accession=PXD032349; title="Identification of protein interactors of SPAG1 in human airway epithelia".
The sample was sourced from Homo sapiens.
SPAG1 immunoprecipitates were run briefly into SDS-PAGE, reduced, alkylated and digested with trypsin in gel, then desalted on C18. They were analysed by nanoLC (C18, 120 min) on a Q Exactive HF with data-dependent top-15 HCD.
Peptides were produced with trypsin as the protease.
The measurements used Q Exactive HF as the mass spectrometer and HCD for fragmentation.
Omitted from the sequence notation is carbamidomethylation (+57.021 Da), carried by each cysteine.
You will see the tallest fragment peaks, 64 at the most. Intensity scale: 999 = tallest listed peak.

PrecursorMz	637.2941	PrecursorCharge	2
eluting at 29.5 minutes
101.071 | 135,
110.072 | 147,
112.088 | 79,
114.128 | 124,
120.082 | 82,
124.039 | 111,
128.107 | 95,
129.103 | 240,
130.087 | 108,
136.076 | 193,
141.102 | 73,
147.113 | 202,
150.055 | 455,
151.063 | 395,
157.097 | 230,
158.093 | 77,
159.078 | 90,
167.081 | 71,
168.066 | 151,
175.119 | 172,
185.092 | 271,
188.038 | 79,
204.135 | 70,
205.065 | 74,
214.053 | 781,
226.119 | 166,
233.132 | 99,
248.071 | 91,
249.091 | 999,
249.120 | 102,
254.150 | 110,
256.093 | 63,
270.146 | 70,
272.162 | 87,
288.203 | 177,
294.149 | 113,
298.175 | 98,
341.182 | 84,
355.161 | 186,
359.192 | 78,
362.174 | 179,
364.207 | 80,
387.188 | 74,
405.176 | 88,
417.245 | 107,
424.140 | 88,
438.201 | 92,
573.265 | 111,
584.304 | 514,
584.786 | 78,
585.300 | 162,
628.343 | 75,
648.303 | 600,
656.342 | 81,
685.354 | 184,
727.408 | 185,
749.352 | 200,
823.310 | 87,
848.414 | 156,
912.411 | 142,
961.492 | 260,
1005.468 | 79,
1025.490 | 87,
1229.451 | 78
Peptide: TM[Oxidation]LYTPQEM[Oxidation]K
Confidence: almost certain
Other possibilities: -
Species: Homo sapiens; Observed mass: 1272.574 Da; Residues whose order the peaks leave open: T1-M2, P6-E8
Fragment annotation:
101.071 | 135 = Imm-Q,
110.072 | 147 = unassigned,
112.088 | 79 = unassigned,
114.128 | 124 = unassigned,
120.082 | 82 = unassigned,
124.039 | 111 = unassigned,
128.107 | 95 = unassigned,
129.103 | 240 = y1-H2O,
130.087 | 108 = y1-NH3,
136.076 | 193 = Imm-Y,
141.102 | 73 = unassigned,
147.113 | 202 = y1,
150.055 | 455 = unassigned,
151.063 | 395 = unassigned,
157.097 | 230 = unassigned,
158.093 | 77 = unassigned,
159.078 | 90 = unassigned,
167.081 | 71 = unassigned,
168.066 | 151 = unassigned,
175.119 | 172 = unassigned,
185.092 | 271 = b2-CH4SO,
188.038 | 79 = unassigned,
204.135 | 70 = unassigned,
205.065 | 74 = unassigned,
214.053 | 781 = unassigned,
226.119 | 166 = unassigned,
233.132 | 99 = unassigned,
248.071 | 91 = unassigned,
249.091 | 999 = b2,
249.120 | 102 = unassigned,
254.150 | 110 = unassigned,
256.093 | 63 = unassigned,
270.146 | 70 = unassigned,
272.162 | 87 = unassigned,
288.203 | 177 = unassigned,
294.149 | 113 = y2,
298.175 | 98 = b3-CH4SO,
341.182 | 84 = unassigned,
355.161 | 186 = internal PQE,
359.192 | 78 = y3-CH4SO,
362.174 | 179 = b3,
364.207 | 80 = unassigned,
387.188 | 74 = unassigned,
405.176 | 88 = y3-H2O,
417.245 | 107 = unassigned,
424.140 | 88 = unassigned,
438.201 | 92 = unassigned,
573.265 | 111 = unassigned,
584.304 | 514 = y5-CH4SO,
584.786 | 78 = unassigned,
585.300 | 162 = unassigned,
628.343 | 75 = unassigned,
648.303 | 600 = y5,
656.342 | 81 = unassigned,
685.354 | 184 = y6-CH4SO,
727.408 | 185 = unassigned,
749.352 | 200 = y6,
823.310 | 87 = unassigned,
848.414 | 156 = y7-CH4SO,
912.411 | 142 = y7,
961.492 | 260 = unassigned,
1005.468 | 79 = unassigned,
1025.490 | 87 = y8,
1229.451 | 78 = unassigned